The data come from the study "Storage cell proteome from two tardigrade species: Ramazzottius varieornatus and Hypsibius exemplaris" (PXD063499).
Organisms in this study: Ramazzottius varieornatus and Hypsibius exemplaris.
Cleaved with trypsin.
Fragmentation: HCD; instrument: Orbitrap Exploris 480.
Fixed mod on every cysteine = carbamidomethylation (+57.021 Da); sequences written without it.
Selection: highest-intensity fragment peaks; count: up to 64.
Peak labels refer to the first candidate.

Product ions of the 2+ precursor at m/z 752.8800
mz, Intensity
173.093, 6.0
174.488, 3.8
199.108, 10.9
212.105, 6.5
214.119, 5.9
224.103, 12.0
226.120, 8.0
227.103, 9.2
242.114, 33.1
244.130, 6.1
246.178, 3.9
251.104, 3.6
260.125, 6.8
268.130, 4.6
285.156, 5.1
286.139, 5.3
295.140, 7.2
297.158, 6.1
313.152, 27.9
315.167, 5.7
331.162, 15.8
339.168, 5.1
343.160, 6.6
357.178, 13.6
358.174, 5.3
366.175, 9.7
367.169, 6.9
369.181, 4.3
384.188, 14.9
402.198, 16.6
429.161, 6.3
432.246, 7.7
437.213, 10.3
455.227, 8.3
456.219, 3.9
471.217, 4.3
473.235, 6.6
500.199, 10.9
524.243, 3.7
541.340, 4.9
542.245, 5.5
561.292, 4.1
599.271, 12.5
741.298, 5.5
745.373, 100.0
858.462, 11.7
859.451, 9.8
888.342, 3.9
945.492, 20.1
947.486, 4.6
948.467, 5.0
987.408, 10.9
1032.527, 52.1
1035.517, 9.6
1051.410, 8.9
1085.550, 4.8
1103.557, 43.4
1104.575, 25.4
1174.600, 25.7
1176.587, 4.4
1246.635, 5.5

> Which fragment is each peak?
246.178 -> y2 +VK, 432.246 -> y4 +DA, 561.292 -> y5 +E, 745.373 -> y7 +PS, 858.462 -> y8 +I, 945.492 -> y9 +S, 1032.527 -> y10 +S, 1103.557 -> y11 +A, 1174.600 -> y12 +A, 260.125 -> b3 +AST, 331.162 -> b4 +A, 402.198 -> b5 +A, 473.235 -> b6 +A, 1085.550 -> y11-H2O, 242.114 -> b3-H2O, 313.152 -> b4-H2O, 384.188 -> b5-H2O, 455.227 -> b6-H2O, 173.093 -> int(TA), 214.119 -> int(AAA), 226.120 -> int(TAA-H2O), 244.130 -> int(TAA), 286.139 -> int(DAV), 315.167 -> int(TAAA), 429.161 -> int(PSED), 500.199 -> int(PSEDA), 599.271 -> int(PSEDAV)

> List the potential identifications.
1. ASTAAASSIPSEDAVK [near certain, 99%]

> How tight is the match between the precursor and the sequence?
Expected m/z 752.8781; deviation +2.5 ppm.

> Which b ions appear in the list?
b3, b4, b5 and b6.